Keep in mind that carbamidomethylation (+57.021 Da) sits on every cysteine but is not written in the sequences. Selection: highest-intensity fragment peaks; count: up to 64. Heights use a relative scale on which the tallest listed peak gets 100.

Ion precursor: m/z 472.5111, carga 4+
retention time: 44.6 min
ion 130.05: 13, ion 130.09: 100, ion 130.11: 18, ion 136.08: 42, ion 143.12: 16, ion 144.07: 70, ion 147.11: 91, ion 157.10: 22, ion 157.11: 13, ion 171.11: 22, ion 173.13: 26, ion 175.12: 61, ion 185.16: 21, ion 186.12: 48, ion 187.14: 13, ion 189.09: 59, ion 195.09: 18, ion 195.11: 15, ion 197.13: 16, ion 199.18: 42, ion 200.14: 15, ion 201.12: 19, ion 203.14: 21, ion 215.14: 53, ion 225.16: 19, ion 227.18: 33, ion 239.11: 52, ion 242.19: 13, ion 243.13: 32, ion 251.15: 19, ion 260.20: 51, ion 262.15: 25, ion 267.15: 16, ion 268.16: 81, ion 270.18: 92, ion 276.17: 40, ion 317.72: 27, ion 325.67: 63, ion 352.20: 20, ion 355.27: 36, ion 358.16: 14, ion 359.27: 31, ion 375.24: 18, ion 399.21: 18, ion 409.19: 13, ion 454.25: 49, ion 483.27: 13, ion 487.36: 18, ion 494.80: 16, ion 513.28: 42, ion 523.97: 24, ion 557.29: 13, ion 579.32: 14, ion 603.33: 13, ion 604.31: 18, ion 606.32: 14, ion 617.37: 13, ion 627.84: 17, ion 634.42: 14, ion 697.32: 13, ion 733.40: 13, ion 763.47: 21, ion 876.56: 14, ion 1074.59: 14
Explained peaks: 147.11 y1 +K; 260.20 y2 +I; 359.27 y3 +V; 487.36 y4 +K; 634.42 y5 +F; 317.72 y5++; 763.47 y6 +E; 876.56 y7 +L; 523.97 y13+++; 697.32 b6; 130.09 y1-NH3; 242.19 y2-H2O; 189.09 a2; 352.20 internal THL; 375.24 internal FKV
Best hit: DTTHLEGKELEFKVIK
Posterior probability: 99%
PTMs: none
Mass error: +0.2 ppm
Intensity explained: 27%
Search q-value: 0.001
Observed mass: 1886.015 Da

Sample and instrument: The enzyme used for digestion was trypsin. Recorded with HCD fragmentation (instrument: Q Exactive).